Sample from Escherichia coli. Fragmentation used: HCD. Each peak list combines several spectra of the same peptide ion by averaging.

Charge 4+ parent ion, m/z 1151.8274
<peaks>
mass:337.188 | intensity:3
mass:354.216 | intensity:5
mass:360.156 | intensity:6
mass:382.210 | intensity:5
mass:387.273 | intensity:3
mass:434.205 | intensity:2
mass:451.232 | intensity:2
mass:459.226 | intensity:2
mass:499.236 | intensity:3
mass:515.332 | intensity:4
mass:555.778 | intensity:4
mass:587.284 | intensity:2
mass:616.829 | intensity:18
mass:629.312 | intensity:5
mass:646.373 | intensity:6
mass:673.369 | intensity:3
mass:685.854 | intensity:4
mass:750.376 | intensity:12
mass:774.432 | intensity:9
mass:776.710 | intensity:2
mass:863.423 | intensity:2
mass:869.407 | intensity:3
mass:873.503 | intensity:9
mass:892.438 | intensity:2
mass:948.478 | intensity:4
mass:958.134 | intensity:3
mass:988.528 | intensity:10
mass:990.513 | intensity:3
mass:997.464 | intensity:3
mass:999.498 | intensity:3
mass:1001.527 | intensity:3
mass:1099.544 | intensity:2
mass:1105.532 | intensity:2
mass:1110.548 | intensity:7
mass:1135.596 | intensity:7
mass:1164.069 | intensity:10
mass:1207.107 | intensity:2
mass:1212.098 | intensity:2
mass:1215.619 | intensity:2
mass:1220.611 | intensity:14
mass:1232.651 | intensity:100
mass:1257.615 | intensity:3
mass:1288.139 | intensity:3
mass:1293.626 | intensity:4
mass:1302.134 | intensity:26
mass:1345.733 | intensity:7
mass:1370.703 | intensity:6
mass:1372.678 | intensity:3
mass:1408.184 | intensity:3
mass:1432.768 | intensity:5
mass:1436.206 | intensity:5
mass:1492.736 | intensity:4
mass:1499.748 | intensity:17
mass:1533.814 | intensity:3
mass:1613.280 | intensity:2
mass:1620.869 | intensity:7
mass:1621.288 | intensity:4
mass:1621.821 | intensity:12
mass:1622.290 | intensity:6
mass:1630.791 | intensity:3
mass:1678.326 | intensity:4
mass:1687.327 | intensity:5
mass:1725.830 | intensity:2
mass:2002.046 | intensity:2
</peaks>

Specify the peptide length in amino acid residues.
40 amino acid residues.

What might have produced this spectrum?
FADRNQHQIFLEPEGLTSNEIYPNGISTSLPFDVQMQIVR (high, 99%)

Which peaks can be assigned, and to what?
m/z 1232.651: y10
m/z 1302.134: b22(2+)
m/z 616.829: y10(2+)
m/z 1499.748: b12
m/z 1220.611: b21(2+)
m/z 750.376: b12(2+)
m/z 1164.069: b20(2+)
m/z 988.528: y8
m/z 873.503: y7
m/z 774.432: y6
m/z 1110.548: b9
m/z 1135.596: y9
m/z 1345.733: y11
m/z 646.373: y5
m/z 1370.703: b11
m/z 360.156: int PFD
m/z 1432.768: y12
m/z 1436.206: b25(2+)
m/z 629.312: b10(2+)
m/z 382.210: int PNGI
m/z 1293.626: b22-NH3(2+)
m/z 1492.736: b26(2+)
m/z 685.854: b11(2+)
m/z 555.778: b9(2+)
m/z 1621.288: b29-H2O(2+)
m/z 1678.326: b30-NH3(2+)
m/z 515.332: y4
m/z 948.478: b16(2+)
m/z 499.236: b8(2+)
m/z 869.407: b7
m/z 997.464: b8
m/z 387.273: y3
m/z 1257.615: b10
m/z 1533.814: y13
m/z 1001.527: y18(2+)
m/z 673.369: y11(2+)
m/z 1099.544: b19(2+)
m/z 2002.046: y18
m/z 1215.619: y10-NH3
m/z 1212.098: b21-NH3(2+)
m/z 587.284: int PFDVQ
m/z 1725.830: b14
m/z 459.226: int PFDV
m/z 863.423: b14(2+)